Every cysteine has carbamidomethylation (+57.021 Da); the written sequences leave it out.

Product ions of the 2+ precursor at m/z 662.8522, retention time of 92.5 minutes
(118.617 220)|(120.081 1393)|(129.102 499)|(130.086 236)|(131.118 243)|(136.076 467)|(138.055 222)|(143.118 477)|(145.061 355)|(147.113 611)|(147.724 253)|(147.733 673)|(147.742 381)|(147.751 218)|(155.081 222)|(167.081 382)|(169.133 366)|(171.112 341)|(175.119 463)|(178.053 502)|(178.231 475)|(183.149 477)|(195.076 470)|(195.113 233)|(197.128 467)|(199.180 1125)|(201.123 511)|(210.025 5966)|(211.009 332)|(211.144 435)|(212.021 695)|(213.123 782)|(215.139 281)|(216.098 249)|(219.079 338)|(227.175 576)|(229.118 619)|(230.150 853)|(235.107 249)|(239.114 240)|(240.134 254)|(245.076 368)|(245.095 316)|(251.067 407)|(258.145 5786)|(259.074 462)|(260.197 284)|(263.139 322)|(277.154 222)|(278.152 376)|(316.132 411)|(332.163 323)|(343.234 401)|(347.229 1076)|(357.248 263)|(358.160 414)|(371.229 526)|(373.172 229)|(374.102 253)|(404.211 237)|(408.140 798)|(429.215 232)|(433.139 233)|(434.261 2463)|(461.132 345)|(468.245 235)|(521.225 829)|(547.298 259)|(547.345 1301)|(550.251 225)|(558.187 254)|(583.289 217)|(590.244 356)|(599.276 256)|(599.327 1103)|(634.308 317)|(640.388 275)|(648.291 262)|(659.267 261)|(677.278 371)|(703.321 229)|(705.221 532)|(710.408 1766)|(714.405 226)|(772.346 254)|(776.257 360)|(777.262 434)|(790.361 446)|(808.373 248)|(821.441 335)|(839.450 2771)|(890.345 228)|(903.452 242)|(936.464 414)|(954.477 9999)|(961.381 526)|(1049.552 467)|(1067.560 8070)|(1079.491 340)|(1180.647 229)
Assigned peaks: 954.477 = y8, 1067.560 = y9, 258.145 = b3, 839.450 = y7, 434.261 = y4, 710.408 = y6, 547.345 = y5, 199.180 = internal-II-CO, 347.229 = y3, 230.150 = a3, 521.225 = internal-IDEY, 408.140 = internal-DEY, 229.118 = internal-ID, 147.113 = y1, 227.175 = internal-II, 371.229 = b4, 201.123 = internal-LS, 129.102 = y1-H2O, 143.118 = internal-GI-CO, 1049.552 = y9-H2O, 136.076 = imm. Y, 936.464 = y8-H2O, 358.160 = internal-IDE, 343.234 = a4, 245.076 = internal-DE, 145.061 = b2, 171.112 = internal-GI, 821.441 = y7-H2O, 260.197 = y2, 240.134 = b3-H2O, 130.086 = y1-NH3, 468.245 = b5-H2O, 1180.647 = y10, 277.154 = internal-YL
Candidate peptides:
* SGIIDEYLSSLK (prob. 0.99)
Mods: none; Elemental formula: C59H97N13O21; Calculated monoisotopic mass: 1323.6922 Da; Precursor error: -1.8 ppm; Backbone bonds with an ion: 10 of 11; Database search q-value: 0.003; Residues whose order the peaks leave open: S1-G2

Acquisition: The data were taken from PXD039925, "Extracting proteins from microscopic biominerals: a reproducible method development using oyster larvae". This sample is of Magallana hongkongensis origin. For digestion, trypsin was used. These are HCD spectra acquired on Orbitrap Fusion Lumos.